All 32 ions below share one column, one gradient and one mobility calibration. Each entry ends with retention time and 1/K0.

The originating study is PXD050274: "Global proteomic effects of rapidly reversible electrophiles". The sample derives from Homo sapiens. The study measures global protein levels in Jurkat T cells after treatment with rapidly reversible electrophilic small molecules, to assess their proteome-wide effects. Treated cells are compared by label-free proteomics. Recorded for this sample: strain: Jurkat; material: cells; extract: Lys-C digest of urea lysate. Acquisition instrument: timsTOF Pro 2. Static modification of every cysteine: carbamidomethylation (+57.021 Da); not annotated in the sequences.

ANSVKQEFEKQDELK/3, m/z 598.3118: 20.9 min, 1/K0 0.890
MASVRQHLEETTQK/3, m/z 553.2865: 17.7 min, 1/K0 0.804
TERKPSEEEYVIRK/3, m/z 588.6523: 17.0 min, 1/K0 0.854
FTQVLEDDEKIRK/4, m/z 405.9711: 22.5 min, 1/K0 0.720
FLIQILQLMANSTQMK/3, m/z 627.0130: 56.3 min, 1/K0 0.902
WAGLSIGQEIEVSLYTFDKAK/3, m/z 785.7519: 50.1 min, 1/K0 1.042
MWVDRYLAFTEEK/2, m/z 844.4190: 38.8 min, 1/K0 1.089
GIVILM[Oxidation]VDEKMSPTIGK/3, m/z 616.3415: 48.2 min, 1/K0 0.788
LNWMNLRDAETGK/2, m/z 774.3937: 31.9 min, 1/K0 1.054
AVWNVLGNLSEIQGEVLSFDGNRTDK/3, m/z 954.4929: 51.4 min, 1/K0 1.101
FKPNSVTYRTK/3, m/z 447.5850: 17.2 min, 1/K0 0.766
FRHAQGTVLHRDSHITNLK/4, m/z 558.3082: 17.2 min, 1/K0 0.859
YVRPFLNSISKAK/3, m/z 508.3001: 24.9 min, 1/K0 0.834
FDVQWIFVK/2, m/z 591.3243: 45.7 min, 1/K0 0.894
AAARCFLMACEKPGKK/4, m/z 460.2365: 20.1 min, 1/K0 0.710
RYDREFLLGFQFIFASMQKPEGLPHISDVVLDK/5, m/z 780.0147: 50.5 min, 1/K0 0.984
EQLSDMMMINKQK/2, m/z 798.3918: 29.8 min, 1/K0 1.095
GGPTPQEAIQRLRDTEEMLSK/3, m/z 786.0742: 38.8 min, 1/K0 0.988
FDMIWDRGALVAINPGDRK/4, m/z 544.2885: 38.2 min, 1/K0 0.853
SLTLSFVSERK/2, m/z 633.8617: 30.3 min, 1/K0 0.976
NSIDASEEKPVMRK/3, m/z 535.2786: 17.2 min, 1/K0 0.799
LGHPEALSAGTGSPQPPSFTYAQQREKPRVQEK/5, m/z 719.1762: 25.1 min, 1/K0 0.961
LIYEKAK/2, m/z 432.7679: 16.2 min, 1/K0 0.805
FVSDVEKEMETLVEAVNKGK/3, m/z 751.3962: 45.3 min, 1/K0 1.004
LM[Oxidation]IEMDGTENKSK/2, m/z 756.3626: 22.8 min, 1/K0 1.041
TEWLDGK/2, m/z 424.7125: 25.0 min, 1/K0 0.751
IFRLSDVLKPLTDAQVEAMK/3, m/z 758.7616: 44.0 min, 1/K0 0.969
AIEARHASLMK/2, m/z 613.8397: 16.8 min, 1/K0 0.916
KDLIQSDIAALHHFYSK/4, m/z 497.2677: 34.4 min, 1/K0 0.797
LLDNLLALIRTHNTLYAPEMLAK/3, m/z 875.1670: 48.1 min, 1/K0 1.107
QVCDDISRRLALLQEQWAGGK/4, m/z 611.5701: 40.7 min, 1/K0 0.833
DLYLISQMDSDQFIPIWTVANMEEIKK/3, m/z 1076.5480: 53.6 min, 1/K0 1.208